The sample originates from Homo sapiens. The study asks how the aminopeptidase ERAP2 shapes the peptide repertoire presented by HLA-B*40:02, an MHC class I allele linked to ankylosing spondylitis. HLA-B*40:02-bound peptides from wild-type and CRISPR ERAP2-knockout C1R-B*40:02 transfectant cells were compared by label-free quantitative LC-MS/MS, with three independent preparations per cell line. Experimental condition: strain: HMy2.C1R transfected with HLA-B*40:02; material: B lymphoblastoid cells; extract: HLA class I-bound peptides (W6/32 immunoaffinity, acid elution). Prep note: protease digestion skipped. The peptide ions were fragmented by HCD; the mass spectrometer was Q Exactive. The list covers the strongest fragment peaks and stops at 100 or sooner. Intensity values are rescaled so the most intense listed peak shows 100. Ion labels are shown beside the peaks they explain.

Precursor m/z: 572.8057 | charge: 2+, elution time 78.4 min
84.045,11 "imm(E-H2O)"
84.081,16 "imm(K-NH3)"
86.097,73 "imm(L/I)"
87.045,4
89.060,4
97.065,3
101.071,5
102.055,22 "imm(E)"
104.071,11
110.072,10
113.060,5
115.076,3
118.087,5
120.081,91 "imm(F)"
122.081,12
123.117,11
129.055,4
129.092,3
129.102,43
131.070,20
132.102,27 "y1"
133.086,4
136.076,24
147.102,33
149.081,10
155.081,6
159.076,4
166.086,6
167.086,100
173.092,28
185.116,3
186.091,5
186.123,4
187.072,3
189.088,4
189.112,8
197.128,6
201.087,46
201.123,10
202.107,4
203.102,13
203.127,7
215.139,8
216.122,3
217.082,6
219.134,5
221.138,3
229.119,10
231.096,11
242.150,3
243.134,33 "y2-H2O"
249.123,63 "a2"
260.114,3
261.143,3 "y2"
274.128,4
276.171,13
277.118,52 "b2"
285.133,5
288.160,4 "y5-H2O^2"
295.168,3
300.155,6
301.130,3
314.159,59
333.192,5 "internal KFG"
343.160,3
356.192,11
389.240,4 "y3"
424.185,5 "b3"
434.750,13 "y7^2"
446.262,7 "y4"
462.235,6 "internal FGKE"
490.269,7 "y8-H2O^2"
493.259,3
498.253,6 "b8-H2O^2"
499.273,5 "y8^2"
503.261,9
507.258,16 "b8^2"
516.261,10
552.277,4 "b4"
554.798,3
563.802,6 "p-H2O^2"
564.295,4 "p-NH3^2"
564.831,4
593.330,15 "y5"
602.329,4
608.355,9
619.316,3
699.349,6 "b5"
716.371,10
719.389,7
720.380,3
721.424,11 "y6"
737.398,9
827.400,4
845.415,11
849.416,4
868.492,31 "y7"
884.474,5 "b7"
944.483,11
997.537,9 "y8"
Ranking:
1) FEFKFGKEL: secure
Mods: none; Mass error: +0.3 ppm; Intensity explained: 43%; Bonds covered: 8 of 8; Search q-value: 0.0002; Source protein: E3 ubiquitin-protein ligase HECTD3 (HECTD3, Q5T447); Organism: Homo sapiens; Order not fixed by the main ion series: none